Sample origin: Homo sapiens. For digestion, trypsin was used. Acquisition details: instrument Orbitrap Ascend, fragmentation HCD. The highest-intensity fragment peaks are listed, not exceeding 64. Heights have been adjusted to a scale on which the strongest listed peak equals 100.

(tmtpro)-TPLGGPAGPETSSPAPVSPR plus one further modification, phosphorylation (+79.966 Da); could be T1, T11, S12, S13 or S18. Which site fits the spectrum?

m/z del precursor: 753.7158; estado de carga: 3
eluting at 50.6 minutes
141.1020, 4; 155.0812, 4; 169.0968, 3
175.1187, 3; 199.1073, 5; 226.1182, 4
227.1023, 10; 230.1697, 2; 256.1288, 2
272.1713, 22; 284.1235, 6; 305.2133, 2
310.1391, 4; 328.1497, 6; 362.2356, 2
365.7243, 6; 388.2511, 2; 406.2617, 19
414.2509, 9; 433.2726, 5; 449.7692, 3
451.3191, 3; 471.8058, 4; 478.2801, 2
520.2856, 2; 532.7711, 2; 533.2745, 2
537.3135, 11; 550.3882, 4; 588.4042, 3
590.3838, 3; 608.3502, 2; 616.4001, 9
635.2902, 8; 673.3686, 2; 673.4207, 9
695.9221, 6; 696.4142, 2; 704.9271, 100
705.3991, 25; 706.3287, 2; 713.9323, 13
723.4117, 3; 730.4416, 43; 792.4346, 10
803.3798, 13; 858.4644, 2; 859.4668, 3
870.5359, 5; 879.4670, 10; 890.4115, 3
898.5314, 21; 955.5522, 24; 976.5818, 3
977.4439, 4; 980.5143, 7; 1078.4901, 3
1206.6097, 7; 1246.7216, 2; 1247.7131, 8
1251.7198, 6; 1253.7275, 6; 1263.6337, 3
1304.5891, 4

The ions y5 at 635.2902, y6 at 706.3287 and y7 at 803.3798 fit S18 and not S13. With the modification on S18 there is a fit to y5 at 635.2902, y7 at 803.3798 and y8 at 890.4115; with it on S12 there is not. The modification must be on S18, not on T11, to fit y5 at 635.2902, y7 at 803.3798 and y9 at 977.4439. With the modification at S18, the peptide reads (tmtpro)-TPLGGPAGPETSSPAPVS(ph)PR.

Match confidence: high, 99%
Interpreted peaks:
175.1187: y1
272.1713: y2
635.2902: y5
706.3287: y6
803.3798: y7
890.4115: y8
977.4439: y9
1078.4901: y10
1304.5891: y12
406.2617: b1
616.4001: b3
673.4207: b4
730.4416: b5
898.5314: b7
955.5522: b8
537.3135: y5-H3PO4
608.3502: y6-H3PO4
705.3991: y7-H3PO4
792.4346: y8-H3PO4
879.4670: y9-H3PO4
980.5143: y10-H3PO4
1206.6097: y12-H3PO4
1263.6337: y13-H3PO4
588.4042: a3
870.5359: a7
141.1020: PA-CO internal
155.0812: GP internal
169.0968: PA internal
199.1073: PE-CO internal
226.1182: GPA internal
227.1023: PE internal
256.1288: SPA internal
284.1235: GPE internal
310.1391: PET-H2O internal
328.1497: PET internal
305.2133: whole tag